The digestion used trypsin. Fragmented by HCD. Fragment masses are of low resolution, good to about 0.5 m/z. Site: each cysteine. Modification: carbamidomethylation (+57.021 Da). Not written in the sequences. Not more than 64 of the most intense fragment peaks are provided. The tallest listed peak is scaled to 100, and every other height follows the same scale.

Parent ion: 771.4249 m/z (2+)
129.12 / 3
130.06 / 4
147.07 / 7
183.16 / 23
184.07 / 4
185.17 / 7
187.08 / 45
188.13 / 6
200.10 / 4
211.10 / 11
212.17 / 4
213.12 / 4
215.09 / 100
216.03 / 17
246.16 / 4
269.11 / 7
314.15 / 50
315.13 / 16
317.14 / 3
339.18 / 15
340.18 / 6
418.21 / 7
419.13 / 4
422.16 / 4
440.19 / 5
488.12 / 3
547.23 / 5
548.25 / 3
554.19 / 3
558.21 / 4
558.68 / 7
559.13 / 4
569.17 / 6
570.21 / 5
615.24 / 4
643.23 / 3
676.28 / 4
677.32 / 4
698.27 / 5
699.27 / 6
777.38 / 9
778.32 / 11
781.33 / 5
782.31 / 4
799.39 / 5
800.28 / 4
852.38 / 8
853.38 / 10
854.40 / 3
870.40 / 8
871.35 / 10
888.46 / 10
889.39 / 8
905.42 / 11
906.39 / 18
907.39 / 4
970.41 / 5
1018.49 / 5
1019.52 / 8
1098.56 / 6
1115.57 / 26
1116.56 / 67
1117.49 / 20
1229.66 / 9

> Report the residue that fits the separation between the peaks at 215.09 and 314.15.
Peak-to-peak difference 99.06; matches valine (V), residue mass 99.07.

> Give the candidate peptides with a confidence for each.
DVVLPIQTEETAVK
Match confidence: 0.99
Other contenders: nothing close

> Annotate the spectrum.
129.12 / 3 y1-H2O+
130.06 / 4 y1-NH3+
147.07 / 7 y1+
183.16 / 23 ?
184.07 / 4 ?
185.17 / 7 ?
187.08 / 45 a2+
188.13 / 6 ?
200.10 / 4 ?
211.10 / 11 ?
212.17 / 4 ?
213.12 / 4 ?
215.09 / 100 b2+
216.03 / 17 ?
246.16 / 4 y2+
269.11 / 7 ?
314.15 / 50 b3+
315.13 / 16 ?
317.14 / 3 y3+
339.18 / 15 ?
340.18 / 6 ?
418.21 / 7 y4+
419.13 / 4 ?
422.16 / 4 ?
440.19 / 5 ?
488.12 / 3 ?
547.23 / 5 y5+
548.25 / 3 ?
554.19 / 3 ?
558.21 / 4 ?
558.68 / 7 ?
559.13 / 4 ?
569.17 / 6 ?
570.21 / 5 ?
615.24 / 4 ?
643.23 / 3 ?
676.28 / 4 y6+
677.32 / 4 ?
698.27 / 5 ?
699.27 / 6 ?
777.38 / 9 y7+
778.32 / 11 ?
781.33 / 5 ?
782.31 / 4 ?
799.39 / 5 ?
800.28 / 4 ?
852.38 / 8 ?
853.38 / 10 ?
854.40 / 3 ?
870.40 / 8 ?
871.35 / 10 ?
888.46 / 10 y8-NH3+
889.39 / 8 ?
905.42 / 11 y8+
906.39 / 18 ?
907.39 / 4 ?
970.41 / 5 ?
1018.49 / 5 y9+
1019.52 / 8 ?
1098.56 / 6 y10-NH3+
1115.57 / 26 y10+
1116.56 / 67 ?
1117.49 / 20 ?
1229.66 / 9 ?

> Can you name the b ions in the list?
b2 and b3.

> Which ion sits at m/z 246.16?
The identity of the m/z 246.16 peak is y2+: the last 2 residues (VK), charge 1+.